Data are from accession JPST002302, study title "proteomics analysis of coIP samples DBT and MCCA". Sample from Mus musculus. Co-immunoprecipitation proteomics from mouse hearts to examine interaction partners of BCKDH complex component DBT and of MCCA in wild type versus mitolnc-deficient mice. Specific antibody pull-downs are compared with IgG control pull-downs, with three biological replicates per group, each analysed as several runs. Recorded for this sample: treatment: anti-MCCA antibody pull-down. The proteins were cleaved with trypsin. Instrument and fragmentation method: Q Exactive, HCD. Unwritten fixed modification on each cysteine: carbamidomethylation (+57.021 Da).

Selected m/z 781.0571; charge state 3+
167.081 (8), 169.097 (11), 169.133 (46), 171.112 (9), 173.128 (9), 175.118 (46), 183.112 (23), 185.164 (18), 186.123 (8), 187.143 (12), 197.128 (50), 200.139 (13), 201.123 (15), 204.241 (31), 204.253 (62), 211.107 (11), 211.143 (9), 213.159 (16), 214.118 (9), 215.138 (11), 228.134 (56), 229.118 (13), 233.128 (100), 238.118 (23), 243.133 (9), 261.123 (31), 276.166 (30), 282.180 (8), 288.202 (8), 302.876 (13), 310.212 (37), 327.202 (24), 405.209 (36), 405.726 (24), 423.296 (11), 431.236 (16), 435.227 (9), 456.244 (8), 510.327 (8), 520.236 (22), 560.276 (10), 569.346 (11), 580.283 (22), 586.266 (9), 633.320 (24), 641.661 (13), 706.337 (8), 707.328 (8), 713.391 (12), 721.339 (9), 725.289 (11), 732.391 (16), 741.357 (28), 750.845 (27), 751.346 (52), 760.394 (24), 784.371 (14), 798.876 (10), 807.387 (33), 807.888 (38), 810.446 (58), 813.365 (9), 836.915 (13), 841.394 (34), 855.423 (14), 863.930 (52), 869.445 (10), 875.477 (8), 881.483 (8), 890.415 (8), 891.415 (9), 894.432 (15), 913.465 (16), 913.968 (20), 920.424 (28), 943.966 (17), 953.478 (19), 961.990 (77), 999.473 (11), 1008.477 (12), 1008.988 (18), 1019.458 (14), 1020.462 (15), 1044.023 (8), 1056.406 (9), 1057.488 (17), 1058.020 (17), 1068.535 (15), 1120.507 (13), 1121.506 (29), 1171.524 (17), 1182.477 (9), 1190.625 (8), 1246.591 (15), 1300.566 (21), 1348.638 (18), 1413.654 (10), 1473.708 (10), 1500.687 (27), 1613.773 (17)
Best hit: ASPYPVILSLENHCSLEQQR
Probability correct: 0.99
Could also be: -
Monoisotopic mass: 2340.1532 Da
Mass error: -1.6 ppm
Matched intensity: 35%
Bond coverage: 14 of 19
Precursor neutral mass: 2340.149 Da
Matched peaks:
  175.118 y1
  431.236 y3
  560.276 y4
  760.394 y6
  920.424 y7
  1057.488 y8
  1171.524 y9
  586.266 y9²⁺
  1300.566 y10
  1413.654 y11
  707.328 y11²⁺
  1500.687 y12
  750.845 y12²⁺
  1613.773 y13
  807.387 y13²⁺
  863.930 y14²⁺
  913.465 y15²⁺
  961.990 y16²⁺
  520.236 y8-H2O²⁺
  798.876 y13-NH3²⁺
  855.423 y14-NH3²⁺
  953.478 y16-NH3²⁺
  238.118 b3-H2O
  228.134 a3
  310.212 internal PVI
  423.296 internal PVIL
  510.327 internal PVILS
  807.888 y13²⁺ isotope
  913.968 y15²⁺ isotope
Probable second peptide in the scan: IVNLTENAGYYFR (2+), giving b2 213.159, b3 327.202, y7 890.415, y8 1019.458, y9 1120.507